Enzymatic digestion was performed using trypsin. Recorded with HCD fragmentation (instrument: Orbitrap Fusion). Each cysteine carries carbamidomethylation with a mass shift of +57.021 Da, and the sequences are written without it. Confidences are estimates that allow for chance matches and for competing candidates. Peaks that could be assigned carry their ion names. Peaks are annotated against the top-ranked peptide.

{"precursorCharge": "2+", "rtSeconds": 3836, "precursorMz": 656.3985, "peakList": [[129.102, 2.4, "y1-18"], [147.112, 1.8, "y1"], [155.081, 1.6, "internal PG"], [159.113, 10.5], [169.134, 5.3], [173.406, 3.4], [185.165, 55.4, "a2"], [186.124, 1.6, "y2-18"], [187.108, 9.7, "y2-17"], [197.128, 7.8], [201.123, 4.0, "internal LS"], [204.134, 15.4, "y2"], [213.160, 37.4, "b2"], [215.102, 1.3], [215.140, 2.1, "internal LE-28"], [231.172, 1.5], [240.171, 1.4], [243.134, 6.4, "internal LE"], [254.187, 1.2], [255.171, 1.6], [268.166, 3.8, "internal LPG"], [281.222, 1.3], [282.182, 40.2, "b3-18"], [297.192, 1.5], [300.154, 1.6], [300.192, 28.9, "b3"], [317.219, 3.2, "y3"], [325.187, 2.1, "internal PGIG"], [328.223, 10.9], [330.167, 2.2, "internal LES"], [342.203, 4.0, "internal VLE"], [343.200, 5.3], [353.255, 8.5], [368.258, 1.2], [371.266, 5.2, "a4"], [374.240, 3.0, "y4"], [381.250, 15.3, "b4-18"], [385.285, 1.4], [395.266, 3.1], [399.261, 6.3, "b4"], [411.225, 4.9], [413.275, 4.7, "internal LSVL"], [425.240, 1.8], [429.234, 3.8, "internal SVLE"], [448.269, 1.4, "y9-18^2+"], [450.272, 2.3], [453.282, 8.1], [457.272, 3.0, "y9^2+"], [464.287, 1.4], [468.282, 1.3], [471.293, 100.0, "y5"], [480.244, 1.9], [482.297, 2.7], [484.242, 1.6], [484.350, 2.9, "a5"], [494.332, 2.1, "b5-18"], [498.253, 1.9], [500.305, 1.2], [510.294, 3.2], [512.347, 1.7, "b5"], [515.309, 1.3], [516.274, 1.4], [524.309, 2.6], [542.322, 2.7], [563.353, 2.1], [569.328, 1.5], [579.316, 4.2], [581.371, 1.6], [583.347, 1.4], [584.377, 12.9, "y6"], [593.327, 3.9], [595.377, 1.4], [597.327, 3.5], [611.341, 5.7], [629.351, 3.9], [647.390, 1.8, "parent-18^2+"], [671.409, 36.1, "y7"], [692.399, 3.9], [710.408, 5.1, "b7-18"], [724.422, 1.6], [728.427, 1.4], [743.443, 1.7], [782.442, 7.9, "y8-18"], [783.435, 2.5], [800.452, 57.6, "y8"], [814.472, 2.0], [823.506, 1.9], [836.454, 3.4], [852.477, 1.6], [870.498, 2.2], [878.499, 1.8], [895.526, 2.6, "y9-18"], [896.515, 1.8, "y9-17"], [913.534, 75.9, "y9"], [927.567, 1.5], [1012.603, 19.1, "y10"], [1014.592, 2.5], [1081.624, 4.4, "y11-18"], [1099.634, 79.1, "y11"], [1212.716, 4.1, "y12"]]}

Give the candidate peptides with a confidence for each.
VLSVLESLPGIGK, probability 0.99

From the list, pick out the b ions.
b2, b3, b4 and b5.

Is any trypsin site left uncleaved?
Missed cleavages: none.

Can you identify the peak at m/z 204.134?
The peak at m/z 204.134 comes from y2, that is, the last 2 residues (GK), charge 1+.